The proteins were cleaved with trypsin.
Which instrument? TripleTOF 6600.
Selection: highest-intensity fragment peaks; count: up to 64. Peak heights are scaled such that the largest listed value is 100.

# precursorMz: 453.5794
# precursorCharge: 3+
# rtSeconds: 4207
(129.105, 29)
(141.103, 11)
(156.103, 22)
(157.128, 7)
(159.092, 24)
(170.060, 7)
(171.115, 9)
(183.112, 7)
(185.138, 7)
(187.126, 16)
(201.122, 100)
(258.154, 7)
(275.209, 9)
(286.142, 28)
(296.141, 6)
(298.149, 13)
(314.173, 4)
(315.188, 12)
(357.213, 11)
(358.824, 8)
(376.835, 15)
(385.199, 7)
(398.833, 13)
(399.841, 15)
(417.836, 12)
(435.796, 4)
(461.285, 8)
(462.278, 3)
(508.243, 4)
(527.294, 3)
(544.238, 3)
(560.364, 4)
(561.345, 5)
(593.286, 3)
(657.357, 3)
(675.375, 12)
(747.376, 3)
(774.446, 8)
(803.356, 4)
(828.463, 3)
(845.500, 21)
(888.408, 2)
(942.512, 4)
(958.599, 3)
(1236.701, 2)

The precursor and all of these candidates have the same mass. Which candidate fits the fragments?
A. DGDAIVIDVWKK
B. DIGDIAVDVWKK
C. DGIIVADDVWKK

B, sequence DIGDIAVDVWKK. Matches among the b and y ions: 4 for A, 7 for B and 5 for C.

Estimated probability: 0.99
Marked peaks: 159.092 (imm(W)) | 171.115 (IG internal) | 201.122 (a2) | 275.209 (y2) | 286.142 (b3) | 314.173 (VDV internal) | 461.285 (y3) | 560.364 (y4) | 675.375 (y5) | 774.446 (y6) | 828.463 (y7-NH3) | 845.500 (y7)